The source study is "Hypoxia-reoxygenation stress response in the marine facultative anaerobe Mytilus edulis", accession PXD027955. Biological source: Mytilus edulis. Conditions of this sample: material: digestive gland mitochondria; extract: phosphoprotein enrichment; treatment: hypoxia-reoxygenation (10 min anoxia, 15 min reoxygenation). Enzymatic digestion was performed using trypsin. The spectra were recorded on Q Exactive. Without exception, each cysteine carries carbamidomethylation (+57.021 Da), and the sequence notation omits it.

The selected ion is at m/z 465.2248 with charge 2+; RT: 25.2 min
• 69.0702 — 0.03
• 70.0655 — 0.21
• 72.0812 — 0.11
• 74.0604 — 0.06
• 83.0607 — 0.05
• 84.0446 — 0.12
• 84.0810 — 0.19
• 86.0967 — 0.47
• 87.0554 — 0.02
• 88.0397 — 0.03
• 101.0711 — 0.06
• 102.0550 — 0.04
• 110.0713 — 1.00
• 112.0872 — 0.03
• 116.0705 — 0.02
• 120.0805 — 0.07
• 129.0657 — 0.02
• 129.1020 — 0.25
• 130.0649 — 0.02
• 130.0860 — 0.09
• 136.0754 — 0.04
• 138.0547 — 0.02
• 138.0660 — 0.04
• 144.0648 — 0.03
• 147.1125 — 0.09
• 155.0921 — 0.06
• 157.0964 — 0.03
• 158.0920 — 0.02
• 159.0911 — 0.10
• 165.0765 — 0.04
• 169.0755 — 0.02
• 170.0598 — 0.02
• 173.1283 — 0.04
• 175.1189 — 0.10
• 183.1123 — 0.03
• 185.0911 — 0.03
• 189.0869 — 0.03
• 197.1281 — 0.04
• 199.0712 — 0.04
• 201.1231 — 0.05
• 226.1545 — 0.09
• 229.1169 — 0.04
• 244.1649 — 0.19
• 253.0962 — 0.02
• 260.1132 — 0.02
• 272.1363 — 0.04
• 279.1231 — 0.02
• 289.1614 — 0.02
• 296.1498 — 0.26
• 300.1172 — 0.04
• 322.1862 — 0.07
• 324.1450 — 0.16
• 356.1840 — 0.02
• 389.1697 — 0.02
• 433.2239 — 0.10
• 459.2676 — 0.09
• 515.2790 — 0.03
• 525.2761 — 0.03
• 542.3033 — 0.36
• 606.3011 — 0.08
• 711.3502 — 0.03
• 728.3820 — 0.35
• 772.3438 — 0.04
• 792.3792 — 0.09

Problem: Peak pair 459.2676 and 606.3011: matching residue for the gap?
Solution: The observed gap, 147.0335, agrees with the residue mass of methionine (M) with oxidation, 147.0354.

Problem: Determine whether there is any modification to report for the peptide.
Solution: Yes, it bears oxidation on M3.

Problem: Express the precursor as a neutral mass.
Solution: By the relation M = (m/z − 1.00728) × 2, M is 928.435 Da.

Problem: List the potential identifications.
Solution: HWM[+15.9949]GLNR (0.99)

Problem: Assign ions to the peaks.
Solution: 175.12 -> y1 +R | 289.16 -> y2 +N | 459.27 -> y4 +GL | 606.30 -> y5 +M[+15.9949] | 792.38 -> y6 +W | 324.15 -> b2 +HW | 158.09 -> y1-NH3 | 272.14 -> y2-NH3 | 542.30 -> y5-CH4SO | 728.38 -> y6-CH4SO | 296.15 -> a2 | 433.22 -> p-CH4SO^2+ | 86.10 -> immonium L/I | 87.06 -> immonium N | 110.07 -> immonium H | 112.09 -> immonium R-NH3 | 159.09 -> immonium W

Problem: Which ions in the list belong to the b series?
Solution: b2.

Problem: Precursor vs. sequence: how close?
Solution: The calculated m/z comes out at 465.2242, for an error of +1.4 ppm.